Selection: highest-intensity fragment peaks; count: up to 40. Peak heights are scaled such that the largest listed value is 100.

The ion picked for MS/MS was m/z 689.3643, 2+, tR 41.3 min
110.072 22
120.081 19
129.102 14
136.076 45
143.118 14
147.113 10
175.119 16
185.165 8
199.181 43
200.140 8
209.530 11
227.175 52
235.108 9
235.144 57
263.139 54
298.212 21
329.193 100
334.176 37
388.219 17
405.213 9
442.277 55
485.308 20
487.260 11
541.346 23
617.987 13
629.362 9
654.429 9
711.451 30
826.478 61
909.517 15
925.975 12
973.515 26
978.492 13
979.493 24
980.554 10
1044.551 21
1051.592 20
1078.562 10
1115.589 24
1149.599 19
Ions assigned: 175.119 y1+, 329.193 y3+, 442.277 y4+, 541.346 y5+, 654.429 y6+, 711.451 y7+, 826.478 y8+, 973.515 y9+, 487.260 y9++, 1044.551 y10+, 1115.589 y11+, 263.139 b2+, 334.176 b3+, 405.213 b4+, 909.517 y9-CH4SO+, 980.554 y10-CH4SO+, 1051.592 y11-CH4SO+, 235.144 a2+, 235.108 int YA, 136.076 immonium Y
Putative peptide: VYAAM[Oxidation]N[Deamidated]GLVLPGR
Assignment confidence: 0.99
Alternative assignments: none found
Elemental formula: C61H100N16O18S | Theoretical neutral mass: 1376.7122 Da | Error: +1.3 ppm | Explained intensity: 64% | Bonds covered: 10 of 12 | Species: Cupriavidus necator | Residues the ladder does not order: V1-Y2, P11-G12

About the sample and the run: Sample organism: Cupriavidus necator H16. The sample: strain: H16 (DSM 428); genome: GCA_000009285.2; material: whole cells; setting: chemostat steady state; medium: minimal medium, ammonium limitation (fructose carbon source); dilution rate: 0.20 per hour. Proteins were cut into peptides with trypsin. The peptide ions were fragmented by HCD; the mass spectrometer was Q Exactive HF.